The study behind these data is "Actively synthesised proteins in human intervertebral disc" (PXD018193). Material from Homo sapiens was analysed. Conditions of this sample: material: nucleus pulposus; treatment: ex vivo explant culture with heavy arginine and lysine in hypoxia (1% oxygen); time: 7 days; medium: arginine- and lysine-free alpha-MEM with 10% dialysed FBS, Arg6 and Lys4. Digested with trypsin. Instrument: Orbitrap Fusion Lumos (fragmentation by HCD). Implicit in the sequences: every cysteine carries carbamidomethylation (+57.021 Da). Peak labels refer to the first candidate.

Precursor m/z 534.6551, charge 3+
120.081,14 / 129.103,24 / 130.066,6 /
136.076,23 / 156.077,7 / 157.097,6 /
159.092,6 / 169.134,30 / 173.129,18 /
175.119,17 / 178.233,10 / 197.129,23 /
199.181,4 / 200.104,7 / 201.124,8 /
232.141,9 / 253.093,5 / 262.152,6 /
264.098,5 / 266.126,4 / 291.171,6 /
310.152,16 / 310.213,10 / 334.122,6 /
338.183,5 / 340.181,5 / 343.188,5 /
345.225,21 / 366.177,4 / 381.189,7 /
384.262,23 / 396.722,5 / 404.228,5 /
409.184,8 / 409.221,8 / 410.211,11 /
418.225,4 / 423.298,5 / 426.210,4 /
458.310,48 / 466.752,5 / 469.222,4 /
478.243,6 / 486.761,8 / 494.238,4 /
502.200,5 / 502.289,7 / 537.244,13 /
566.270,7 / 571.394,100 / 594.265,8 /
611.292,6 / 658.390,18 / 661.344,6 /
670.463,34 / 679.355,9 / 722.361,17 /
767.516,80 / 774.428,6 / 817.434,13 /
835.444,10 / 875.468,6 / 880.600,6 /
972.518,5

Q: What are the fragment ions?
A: 175.119 y1+ +R | 232.141 y2+ +G | 345.225 y3+ +L | 458.310 y4+ +L | 571.394 y5+ +L | 670.463 y6+ +V | 767.516 y7+ +P | 384.262 y7++ | 880.600 y8+ +L | 157.097 b1+ +[+43.0058]-I | 409.184 b3+ +DH | 537.244 b4+ +Q | 594.265 b5+ +G | 722.361 b6+ +K | 835.444 b7+ +L | 418.225 b7++ | 466.752 b8++ +P | 817.434 b7-H2O+ | 409.221 b7-H2O++ | 129.103 a1+ | 381.189 a3+ | 566.270 a5+ | 169.134 PV-CO internal | 197.129 PV internal | 253.093 DH internal | 266.126 HQ internal | 310.213 LPV internal | 423.298 LPVL internal

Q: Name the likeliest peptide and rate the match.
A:
1. [+43.0058]-IDHQGKLPVLLLGR (very likely, 85%)
2. another sequence or form (long shot, 15%)

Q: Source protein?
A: Serine protease HTRA1 (HTRA1, Q92743), residues 256 to 269.

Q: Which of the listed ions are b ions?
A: b1, b3, b4, b5, b6, b7 and b8.

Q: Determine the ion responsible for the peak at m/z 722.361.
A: m/z 722.361 is identified as b6+, representing the first 6 residues (IDHQGK), charge 1+.